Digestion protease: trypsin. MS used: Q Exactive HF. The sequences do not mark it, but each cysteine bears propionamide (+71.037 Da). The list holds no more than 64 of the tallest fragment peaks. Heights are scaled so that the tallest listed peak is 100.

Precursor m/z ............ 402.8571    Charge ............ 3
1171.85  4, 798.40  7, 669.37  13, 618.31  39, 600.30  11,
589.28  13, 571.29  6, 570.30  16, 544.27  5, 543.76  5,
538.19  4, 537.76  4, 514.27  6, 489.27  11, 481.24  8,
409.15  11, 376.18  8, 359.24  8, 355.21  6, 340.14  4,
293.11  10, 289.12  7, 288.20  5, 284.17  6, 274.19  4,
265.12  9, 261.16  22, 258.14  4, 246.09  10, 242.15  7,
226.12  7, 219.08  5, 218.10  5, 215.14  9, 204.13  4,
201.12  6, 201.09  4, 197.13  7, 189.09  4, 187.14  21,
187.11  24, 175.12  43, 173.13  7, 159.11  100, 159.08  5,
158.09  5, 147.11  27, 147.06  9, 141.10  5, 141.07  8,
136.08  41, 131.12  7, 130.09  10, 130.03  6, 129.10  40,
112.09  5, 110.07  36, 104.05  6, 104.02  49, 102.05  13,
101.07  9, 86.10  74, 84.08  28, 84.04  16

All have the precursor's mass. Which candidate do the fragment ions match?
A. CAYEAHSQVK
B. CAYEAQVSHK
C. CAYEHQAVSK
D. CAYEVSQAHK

D.

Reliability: 0.99
Annotation: 147.11 is y(1); 284.17 is y(2); 355.21 is y(3); 570.30 is y(5); 669.37 is y(6); 798.40 is y(7); 481.24 is y(8)++; 246.09 is b(2); 409.15 is b(3); 538.19 is b(4); 129.10 is y(1)-H2O; 130.09 is y(1)-NH3; 147.06 is a(1); 218.10 is a(2); 84.04 is imm(E-H2O); 84.08 is imm(K-NH3); 101.07 is imm(Q); 102.05 is imm(E); 110.07 is imm(H); 136.08 is imm(Y)